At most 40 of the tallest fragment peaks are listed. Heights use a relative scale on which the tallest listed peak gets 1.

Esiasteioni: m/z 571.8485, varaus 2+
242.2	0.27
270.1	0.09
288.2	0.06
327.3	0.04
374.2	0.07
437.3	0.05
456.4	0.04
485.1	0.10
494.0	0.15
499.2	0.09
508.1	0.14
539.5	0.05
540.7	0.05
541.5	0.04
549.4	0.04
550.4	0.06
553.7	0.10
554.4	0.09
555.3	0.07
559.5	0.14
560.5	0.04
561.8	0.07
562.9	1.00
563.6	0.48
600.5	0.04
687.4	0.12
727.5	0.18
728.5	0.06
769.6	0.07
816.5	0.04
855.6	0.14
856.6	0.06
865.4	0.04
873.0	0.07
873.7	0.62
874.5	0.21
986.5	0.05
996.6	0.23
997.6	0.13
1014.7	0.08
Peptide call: [Carbamidomethyl]-VLGEKGKNIK
Reliability: 0.85
Could also be: n/a
Calculated monoisotopic mass: 1141.6819 Da
Mass error: +0.5 ppm
Share of listed intensity explained: 61%
Backbone bonds with an ion: 7 of 9
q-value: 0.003
From protein: Pyruvate kinase PKM (Pkm, P52480)
Location: 257-266
Species: Mus musculus
Observed mass: 1141.682 Da
Order not shown by the fragments: G6-K7, N8-I9
Peak assignments: 242.2 a2 or y2-H2O, 270.1 b2, 327.3 b3, 374.2 y3, 437.3 y8 2+, 456.4 b4, 494.0 y9 2+, 559.5 y5, 560.5 y5 iso1, 562.9 parent-H2O 2+, 687.4 y6, 769.6 b7, 816.5 y7, 855.6 y8-H2O or a8, 865.4 b8-H2O, 873.7 y8, 986.5 y9, 996.6 b9, 997.6 b9 iso1

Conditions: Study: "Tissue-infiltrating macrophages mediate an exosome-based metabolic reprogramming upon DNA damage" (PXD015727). The sample was prepared from Mus musculus. The sample: run type: fraction series; material: bone marrow-derived macrophage conditioned medium; medium: serum-free medium; time: 24 hours culture; extract: SDS-PAGE gel slices, in-gel trypsin digest. Digested with trypsin. The data come from LTQ Orbitrap. Low-resolution MS/MS; allow 0.5 m/z on fragment masses.